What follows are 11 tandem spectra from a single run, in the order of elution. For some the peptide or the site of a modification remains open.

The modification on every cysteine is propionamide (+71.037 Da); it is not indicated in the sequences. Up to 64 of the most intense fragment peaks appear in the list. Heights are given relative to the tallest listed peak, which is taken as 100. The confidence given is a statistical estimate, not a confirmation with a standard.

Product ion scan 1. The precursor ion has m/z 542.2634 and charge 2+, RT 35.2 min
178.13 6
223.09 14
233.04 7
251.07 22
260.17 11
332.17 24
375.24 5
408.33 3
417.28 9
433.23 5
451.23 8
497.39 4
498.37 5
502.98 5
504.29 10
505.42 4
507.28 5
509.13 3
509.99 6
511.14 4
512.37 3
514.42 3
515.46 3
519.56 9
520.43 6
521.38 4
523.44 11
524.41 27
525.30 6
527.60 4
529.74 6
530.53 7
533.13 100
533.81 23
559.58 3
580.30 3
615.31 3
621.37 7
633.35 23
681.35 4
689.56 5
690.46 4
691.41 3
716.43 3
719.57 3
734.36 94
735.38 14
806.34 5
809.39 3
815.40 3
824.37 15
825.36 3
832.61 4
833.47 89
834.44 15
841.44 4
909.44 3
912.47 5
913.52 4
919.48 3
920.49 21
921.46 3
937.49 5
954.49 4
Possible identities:
  YSVTEEN(deam)LK (near certain, 99%)
Formula: C47H74N10O19
Explained intensity: 72%
Precursor neutral mass: 1082.512 Da
Assignments: 260.17 [y2+]; 375.24 [y3+]; 504.29 [y4+]; 633.35 [y5+]; 734.36 [y6+]; 833.47 [y7+]; 417.28 [y7++]; 920.49 [y8+]; 251.07 [b2+]; 451.23 [b4+]; 580.30 [b5+]; 824.37 [b7+]; 937.49 [b8+]; 615.31 [y5-H2O+]; 716.43 [y6-H2O+]; 815.40 [y7-H2O+]; 233.04 [b2-H2O+]; 332.17 [b3-H2O+]; 433.23 [b4-H2O+]; 806.34 [b7-H2O+]; 919.48 [b8-H2O+]; 223.09 [a2+]; 681.35 [a6+]; 909.44 [a8+]; 533.13 [parent-H2O++]; 505.42 [y4+ isotope]; 735.38 [y6+ isotope]; 825.36 [b7+ isotope]; 834.44 [y7+ isotope]; 921.46 [y8+ isotope]

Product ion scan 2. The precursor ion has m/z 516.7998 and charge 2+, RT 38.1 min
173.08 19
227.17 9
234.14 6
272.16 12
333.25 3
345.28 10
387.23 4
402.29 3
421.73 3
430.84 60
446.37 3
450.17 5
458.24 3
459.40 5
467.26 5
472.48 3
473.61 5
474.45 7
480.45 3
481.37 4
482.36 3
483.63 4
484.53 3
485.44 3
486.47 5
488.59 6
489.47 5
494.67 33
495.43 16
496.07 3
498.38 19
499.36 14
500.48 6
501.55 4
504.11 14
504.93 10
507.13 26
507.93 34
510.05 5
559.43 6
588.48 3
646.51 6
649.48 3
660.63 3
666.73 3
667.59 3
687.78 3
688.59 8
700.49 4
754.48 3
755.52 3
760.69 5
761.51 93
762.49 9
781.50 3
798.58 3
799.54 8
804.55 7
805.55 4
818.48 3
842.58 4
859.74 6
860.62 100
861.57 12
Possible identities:
  TAVN(deam)SILVSK (near certain, 99%)
Formula: C45H81N11O16
Explained intensity: 56%
Precursor neutral mass: 1031.585 Da
Assignments: 234.14 [y2+]; 333.25 [y3+]; 446.37 [y4+]; 559.43 [y5+]; 646.51 [y6+]; 761.51 [y7+]; 860.62 [y8+]; 430.84 [y8++]; 173.08 [b2+]; 272.16 [b3+]; 387.23 [b4+]; 700.49 [b7+]; 799.54 [b8+]; 842.58 [y8-H2O+]; 781.50 [b8-H2O+]; 507.93 [parent-H2O++]; 762.49 [y7+ isotope]; 861.57 [y8+ isotope]

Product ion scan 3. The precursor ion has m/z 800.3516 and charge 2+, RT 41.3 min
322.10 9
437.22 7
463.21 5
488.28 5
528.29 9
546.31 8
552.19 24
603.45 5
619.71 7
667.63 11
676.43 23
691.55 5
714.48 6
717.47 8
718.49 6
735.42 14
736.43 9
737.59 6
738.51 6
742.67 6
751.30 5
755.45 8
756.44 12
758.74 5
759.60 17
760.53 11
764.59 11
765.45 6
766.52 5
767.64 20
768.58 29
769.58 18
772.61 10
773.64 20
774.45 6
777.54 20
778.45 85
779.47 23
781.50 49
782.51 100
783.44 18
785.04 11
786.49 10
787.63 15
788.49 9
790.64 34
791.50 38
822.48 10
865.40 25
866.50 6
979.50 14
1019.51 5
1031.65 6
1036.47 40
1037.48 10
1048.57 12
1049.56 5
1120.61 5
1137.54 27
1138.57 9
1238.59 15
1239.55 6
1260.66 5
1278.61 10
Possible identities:
  FTLTTGNSPEN(deam)DM(ox)R (near certain, 98%)
Formula: C65H102N18O27S
Explained intensity: 47%
Precursor neutral mass: 1598.689 Da
Assignments: 322.10 [y2+]; 437.22 [y3+]; 552.19 [y4+]; 778.45 [y6+]; 865.40 [y7+]; 979.50 [y8+]; 1036.47 [y9+]; 1137.54 [y10+]; 1238.59 [y11+]; 676.43 [y12++]; 463.21 [b4+]; 735.42 [b7+]; 822.48 [b8+]; 1048.57 [b10+]; 1278.61 [b12+]; 1019.51 [y9-NH3+]; 1120.61 [y10-NH3+]; 546.31 [b5-H2O+]; 603.45 [b6-H2O+]; 717.47 [b7-H2O+]; 1031.65 [b10-NH3+]; 1260.66 [b12-H2O+]; 791.50 [parent-H2O++]; 779.47 [y6+ isotope]; 866.50 [y7+ isotope]; 1037.48 [y9+ isotope]; 1049.56 [b10+ isotope]; 1138.57 [y10+ isotope]; 1239.55 [y11+ isotope]

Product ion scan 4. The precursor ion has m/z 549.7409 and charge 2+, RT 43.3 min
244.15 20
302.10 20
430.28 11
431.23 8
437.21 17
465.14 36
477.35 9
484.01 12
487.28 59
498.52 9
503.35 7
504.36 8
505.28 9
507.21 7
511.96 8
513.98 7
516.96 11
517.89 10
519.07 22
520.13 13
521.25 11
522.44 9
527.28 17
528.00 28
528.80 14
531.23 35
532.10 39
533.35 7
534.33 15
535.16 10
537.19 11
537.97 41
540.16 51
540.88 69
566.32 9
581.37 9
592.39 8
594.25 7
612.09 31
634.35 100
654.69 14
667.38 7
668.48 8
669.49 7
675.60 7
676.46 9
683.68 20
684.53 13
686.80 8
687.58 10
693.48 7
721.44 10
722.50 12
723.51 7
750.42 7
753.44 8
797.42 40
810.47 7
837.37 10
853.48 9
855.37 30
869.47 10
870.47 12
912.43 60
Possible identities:
  N(deam)ADYFGGEPK (near certain, 98%)
Formula: C49H67N11O18
Explained intensity: 41%
Precursor neutral mass: 1097.467 Da
Assignments: 244.15 [y2+]; 430.28 [y4+]; 487.28 [y5+]; 634.35 [y6+]; 797.42 [y7+]; 912.43 [y8+]; 302.10 [b3+]; 465.14 [b4+]; 855.37 [b8+]; 594.25 [b5-H2O+]; 837.37 [b8-H2O+]; 437.21 [a4+]; 540.88 [parent-H2O++]

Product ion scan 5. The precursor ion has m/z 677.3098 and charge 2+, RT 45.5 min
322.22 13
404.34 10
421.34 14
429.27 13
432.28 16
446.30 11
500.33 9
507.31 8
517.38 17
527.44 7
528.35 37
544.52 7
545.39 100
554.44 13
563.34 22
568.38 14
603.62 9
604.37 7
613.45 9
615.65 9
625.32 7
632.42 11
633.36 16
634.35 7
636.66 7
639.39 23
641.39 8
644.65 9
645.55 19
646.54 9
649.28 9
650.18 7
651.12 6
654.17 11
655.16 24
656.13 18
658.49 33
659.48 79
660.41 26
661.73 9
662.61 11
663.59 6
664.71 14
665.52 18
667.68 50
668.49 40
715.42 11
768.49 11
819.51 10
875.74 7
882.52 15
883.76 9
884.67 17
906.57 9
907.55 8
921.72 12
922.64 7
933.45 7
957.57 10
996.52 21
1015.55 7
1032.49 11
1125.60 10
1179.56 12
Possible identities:
  DIENNQ(deam)AM(ox)VFR (toss-up, 50%)
  DIENN(deam)QAM(ox)VFR (toss-up, 40%)
Precursor neutral mass: 1352.605 Da
Assignments, taking the likeliest candidate: 322.22 [y2+]; 421.34 [y3+]; 568.38 [y4+]; 639.39 [y5+]; 768.49 [y6+]; 882.52 [y7+]; 996.52 [y8+]; 1125.60 [y9+]; 563.34 [y9++]; 715.42 [b6+]; 933.45 [b8+]; 1032.49 [b9+]; 1179.56 [b10+]; 404.34 [y3-NH3+]; 1015.55 [b9-NH3+]

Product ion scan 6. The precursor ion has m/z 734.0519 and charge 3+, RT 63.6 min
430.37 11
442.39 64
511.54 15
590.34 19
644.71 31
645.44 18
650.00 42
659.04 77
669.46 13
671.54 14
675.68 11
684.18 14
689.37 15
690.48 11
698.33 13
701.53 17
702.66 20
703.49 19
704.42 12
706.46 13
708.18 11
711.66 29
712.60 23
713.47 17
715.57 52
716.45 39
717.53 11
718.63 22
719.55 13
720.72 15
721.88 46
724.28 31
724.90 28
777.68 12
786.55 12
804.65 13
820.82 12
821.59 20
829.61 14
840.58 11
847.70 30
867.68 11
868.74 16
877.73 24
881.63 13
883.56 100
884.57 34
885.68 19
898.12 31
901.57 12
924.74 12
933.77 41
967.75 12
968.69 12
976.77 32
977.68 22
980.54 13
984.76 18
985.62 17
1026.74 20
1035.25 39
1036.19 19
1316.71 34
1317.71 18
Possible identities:
  GYIATGSTITHDVPDGALAIAR at M+1 (very likely, 90%)
Formula: C96H155N27O32
Explained intensity: 33%
Precursor neutral mass: 2199.134 Da (M+1 peak)
Assignments: 430.37 [y4+]; 671.54 [y7+]; 786.55 [y8+]; 883.56 [y9+]; 442.39 [y9++]; 724.90 [y14++]; 847.70 [y17++]; 898.12 [y18++]; 933.77 [y19++]; 1316.71 [b13+]; 659.04 [b13++]; 884.57 [y9+ isotope]; 1317.71 [b13+ isotope]

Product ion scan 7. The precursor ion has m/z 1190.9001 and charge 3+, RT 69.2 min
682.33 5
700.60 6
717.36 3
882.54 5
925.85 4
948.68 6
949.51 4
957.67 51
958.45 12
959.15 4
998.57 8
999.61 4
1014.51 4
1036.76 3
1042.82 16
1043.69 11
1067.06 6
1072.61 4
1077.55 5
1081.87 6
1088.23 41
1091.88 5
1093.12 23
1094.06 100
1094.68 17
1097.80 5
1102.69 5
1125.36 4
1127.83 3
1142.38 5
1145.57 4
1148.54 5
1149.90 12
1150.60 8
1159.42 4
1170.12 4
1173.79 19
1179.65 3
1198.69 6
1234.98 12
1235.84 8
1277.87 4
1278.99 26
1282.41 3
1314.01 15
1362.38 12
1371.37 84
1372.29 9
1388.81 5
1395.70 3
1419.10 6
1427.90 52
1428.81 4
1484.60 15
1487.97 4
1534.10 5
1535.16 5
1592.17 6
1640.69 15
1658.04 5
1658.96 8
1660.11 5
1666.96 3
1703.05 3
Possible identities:
  EYPNTLINASGLDVGLPDGQM(ox)GN(deam)SEVGHTNIGAGR (toss-up, 40%)
  EYPNTLINASGLDVGLPDGQM(ox)GNSEVGHTN(deam)IGAGR (long shot, 25%)
  EYPNTLINASGLDVGLPDGQ(deam)M(ox)GNSEVGHTNIGAGR (long shot, 10%)
Precursor neutral mass: 3569.678 Da
Assignments, taking the likeliest candidate: 882.54 [y9+]; 957.67 [y19++]; 1042.82 [y21++]; 1149.90 [y23++]; 1234.98 [y25++]; 1314.01 [y27++]; 1388.81 [b13+]; 1658.04 [b16+]; 1179.65 [y12-H2O+]; 998.57 [b9-H2O+]; 1640.69 [b16-NH3+]; 999.61 [b9-H2O+ isotope]

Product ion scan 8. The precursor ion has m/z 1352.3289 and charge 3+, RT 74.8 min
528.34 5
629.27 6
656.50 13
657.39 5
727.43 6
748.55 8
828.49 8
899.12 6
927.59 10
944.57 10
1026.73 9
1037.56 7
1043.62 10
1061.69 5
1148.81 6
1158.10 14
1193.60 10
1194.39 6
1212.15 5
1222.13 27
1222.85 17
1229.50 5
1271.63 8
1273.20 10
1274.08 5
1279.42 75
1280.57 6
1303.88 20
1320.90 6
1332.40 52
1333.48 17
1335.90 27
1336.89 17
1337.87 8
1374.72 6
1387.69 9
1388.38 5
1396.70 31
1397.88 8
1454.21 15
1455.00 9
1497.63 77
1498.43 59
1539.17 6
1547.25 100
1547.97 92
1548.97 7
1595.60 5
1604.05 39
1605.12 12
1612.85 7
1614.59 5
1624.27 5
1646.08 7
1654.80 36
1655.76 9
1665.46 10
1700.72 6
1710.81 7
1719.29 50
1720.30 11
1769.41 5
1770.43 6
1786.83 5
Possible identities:
  GYPSDVETIVSDEGYGAN(deam)EYIETTKPIVVVTAPGPNSGK (likely, 80%)
Precursor neutral mass: 4053.965 Da
Assignments: 656.50 [y7+]; 727.43 [y8+]; 828.49 [y9+]; 927.59 [y10+]; 1026.73 [y11+]; 1335.90 [y14+]; 1158.10 [y22++]; 1193.60 [y23++]; 1222.13 [y24++]; 1303.88 [y25++]; 1332.40 [y26++]; 1396.70 [y27++]; 1454.21 [y28++]; 1497.63 [y29++]; 1547.25 [y30++]; 1604.05 [y31++]; 1654.80 [y32++]; 1719.29 [y33++]; 1279.42 [y37+++]; 748.55 [b7+]; 1061.69 [b10+]; 1148.81 [b11+]; 1612.85 [b15+]; 1614.59 [b30++]; 1700.72 [b32++]; 1273.20 [y37-H2O+++]; 944.57 [b9-H2O+]; 1043.62 [b10-H2O+]; 1374.72 [b13-H2O+]; 657.39 [y7+ isotope]; 1336.89 [y14+ isotope]

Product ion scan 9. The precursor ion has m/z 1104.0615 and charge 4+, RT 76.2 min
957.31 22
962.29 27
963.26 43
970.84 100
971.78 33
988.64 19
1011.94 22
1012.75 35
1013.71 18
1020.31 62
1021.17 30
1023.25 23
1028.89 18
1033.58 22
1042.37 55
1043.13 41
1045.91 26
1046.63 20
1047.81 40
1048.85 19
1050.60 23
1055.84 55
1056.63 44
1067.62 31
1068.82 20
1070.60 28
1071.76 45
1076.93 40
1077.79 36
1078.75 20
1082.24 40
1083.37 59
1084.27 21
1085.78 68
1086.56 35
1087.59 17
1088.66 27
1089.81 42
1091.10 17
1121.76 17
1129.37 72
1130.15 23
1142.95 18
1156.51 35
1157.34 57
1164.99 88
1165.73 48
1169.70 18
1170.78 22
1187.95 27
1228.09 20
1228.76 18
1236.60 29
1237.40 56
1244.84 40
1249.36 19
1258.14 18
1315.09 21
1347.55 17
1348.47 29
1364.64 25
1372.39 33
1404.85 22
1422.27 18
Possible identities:
  ALVMKPIDTQLDTELDNWAFAVNPDEVAPKVDVM(ox)PANTVK at M+2 (long shot, 15%)
  ALVM(ox)KPIDTQLDTELDNWAFAVNPDEVAPKVDVMPANTVK at M+2 (long shot, 15%)
  ALVMKPIDTQLDTELDNWAFAVNPDEVAPKVDVM(ox)PAN(deam)TVK at M+1 (long shot, 15%)
  ALVMKPIDTQLDTELDNWAFAVN(deam)PDEVAPKVDVM(ox)PANTVK at M+1 (long shot, 15%)
Precursor neutral mass: 4412.217 Da (M+2 peak)
Assignments, taking the likeliest candidate: 1055.84 [y20++]; 1129.37 [y21++]; 1164.99 [y22++]; 1372.39 [y25++]; 1236.60 [b22++]

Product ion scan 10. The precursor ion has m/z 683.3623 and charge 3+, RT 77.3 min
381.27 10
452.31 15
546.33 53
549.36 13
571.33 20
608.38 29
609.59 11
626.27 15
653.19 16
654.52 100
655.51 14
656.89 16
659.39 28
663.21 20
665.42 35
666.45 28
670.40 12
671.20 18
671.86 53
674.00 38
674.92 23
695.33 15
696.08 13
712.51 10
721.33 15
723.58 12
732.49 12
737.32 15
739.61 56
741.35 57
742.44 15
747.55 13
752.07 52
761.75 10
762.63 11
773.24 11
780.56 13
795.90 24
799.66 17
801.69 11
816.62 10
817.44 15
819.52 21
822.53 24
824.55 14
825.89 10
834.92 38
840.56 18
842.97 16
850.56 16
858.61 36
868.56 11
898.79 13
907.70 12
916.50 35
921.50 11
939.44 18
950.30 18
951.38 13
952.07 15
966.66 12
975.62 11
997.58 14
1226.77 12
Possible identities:
  AAADEIGLPLFQYLGGVN(deam)AK (very likely, 85%)
Formula: C94H146N22O29
Explained intensity: 37%
Precursor neutral mass: 2047.065 Da
Assignments: 546.33 [y6+]; 659.39 [y7+]; 822.53 [y8+]; 549.36 [y10++]; 654.52 [y12++]; 739.61 [y14++]; 795.90 [y15++]; 571.33 [b6+]; 741.35 [b8+]; 695.33 [b13++]; 752.07 [b14++]; 780.56 [b15++]; 858.61 [b17++]; 742.44 [b8+ isotope]

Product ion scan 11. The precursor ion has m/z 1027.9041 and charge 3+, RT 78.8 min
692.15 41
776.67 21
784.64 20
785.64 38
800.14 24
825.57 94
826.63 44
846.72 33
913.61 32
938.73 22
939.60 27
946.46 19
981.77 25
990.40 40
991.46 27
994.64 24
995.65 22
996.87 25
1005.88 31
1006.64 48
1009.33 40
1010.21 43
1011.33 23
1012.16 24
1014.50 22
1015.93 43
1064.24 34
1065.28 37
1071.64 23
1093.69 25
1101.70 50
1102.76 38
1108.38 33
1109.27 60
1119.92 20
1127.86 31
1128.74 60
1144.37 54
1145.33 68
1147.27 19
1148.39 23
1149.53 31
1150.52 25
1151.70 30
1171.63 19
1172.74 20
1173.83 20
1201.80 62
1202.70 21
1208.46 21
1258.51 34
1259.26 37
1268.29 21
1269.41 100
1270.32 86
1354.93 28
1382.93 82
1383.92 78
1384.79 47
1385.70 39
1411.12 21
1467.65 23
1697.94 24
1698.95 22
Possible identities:
  AGAKEDTIEVLNIEDVPLAYLPGNALLIK at M+2 (likely, 70%)
  AGAKEDTIEVLN(deam)IEDVPLAYLPGNALLIK at M+1 (long shot, 15%)
Precursor neutral mass: 3080.690 Da (M+2 peak)
Assignments, taking the likeliest candidate: 825.57 [y8+]; 938.73 [y9+]; 1101.70 [y10+]; 1172.74 [y11+]; 1382.93 [y13+]; 692.15 [y13++]; 1014.50 [b10+]; 800.14 [b15++]; 1697.94 [b16+]; 990.40 [b19++]; 1071.64 [b20++]; 1411.12 [b27++]; 1467.65 [b28++ or y27-H2O++]; 826.63 [y8+ isotope]; 1102.76 [y10+ isotope]; 1383.92 [y13+ isotope]; 1698.95 [b16+ isotope]

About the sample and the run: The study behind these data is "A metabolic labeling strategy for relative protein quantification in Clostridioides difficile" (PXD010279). Biological source: Clostridioides difficile 630. The sample: strain: 630Δerm; material: cells; extract: cytosolic protein fraction; medium: brain heart infusion (BHI) complex medium; time: late exponential phase; internal standard: 15N-labelled cells grown on 15N-CDCM. Protein cleavage by trypsin. Mass spectrometer: LTQ Orbitrap Velos. Fragmentation method: CID. Fragments were measured at unit resolution, so match them within 0.5 m/z.